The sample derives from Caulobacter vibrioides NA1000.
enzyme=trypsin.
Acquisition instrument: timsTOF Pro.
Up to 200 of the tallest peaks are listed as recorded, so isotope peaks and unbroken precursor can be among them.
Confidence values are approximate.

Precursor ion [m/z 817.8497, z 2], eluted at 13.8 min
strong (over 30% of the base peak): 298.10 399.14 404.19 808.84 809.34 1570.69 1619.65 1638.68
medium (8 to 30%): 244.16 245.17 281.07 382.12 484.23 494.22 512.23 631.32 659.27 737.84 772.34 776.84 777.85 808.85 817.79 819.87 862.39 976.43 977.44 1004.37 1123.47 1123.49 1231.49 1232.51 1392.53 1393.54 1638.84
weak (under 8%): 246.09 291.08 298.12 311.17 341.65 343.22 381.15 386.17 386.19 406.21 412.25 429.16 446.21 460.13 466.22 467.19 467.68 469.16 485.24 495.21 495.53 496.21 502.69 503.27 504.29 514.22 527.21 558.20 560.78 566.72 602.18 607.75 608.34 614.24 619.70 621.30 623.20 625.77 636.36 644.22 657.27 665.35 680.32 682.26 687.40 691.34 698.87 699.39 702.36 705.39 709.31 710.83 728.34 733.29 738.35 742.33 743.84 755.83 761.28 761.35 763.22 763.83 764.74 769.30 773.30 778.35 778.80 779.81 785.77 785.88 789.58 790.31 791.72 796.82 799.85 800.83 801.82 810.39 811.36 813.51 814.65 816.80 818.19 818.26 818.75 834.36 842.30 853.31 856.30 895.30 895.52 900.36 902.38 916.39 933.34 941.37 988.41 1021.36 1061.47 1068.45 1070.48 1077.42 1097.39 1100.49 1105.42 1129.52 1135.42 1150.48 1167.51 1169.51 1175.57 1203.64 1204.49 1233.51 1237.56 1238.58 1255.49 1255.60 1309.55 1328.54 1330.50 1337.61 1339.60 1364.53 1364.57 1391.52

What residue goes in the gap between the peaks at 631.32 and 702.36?
For a gap of 71.04, the match is alanine (A), with residue mass 71.04.

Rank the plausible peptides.
- C[+57.0215]HTIM[+15.9949]NC[+57.0215]AQVC[+57.0215]PK - 99%

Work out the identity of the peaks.
y2+ 244.16; b2+ 298.10; y3-H2O+ 386.19; b3+ 399.14; y3+ 404.19; a4+ 484.23; a4+ M+1 485.24; b4-H2O+ 494.22; b8++ 502.69; y4+ 503.27; b4+ 512.23; b9-NH3++ 558.20; b9++ 566.72; y5+ 631.32; b5+ 659.27; y6+ 702.36; b6-CH4SO+ 709.31; y12++ 737.84; b6+ 773.30; precursor-H2O++ 808.84; precursor-NH3++ 809.34; y7+ 862.39; b7+ 933.34; y8+ 976.43; y8+ M+1 977.44; b8+ 1004.37; y9+ 1123.47; b10+ 1231.49; y11+ 1337.61; b11+ 1391.52

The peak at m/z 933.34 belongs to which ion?
Ion: b7+. m/z: 933.34. Corresponds to the first 7 residues (CHTIMNC), charge 1+.

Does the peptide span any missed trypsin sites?
No.

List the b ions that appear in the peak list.
b2, b3, b4, b5, b6, b7, b8, b9, b10 and b11.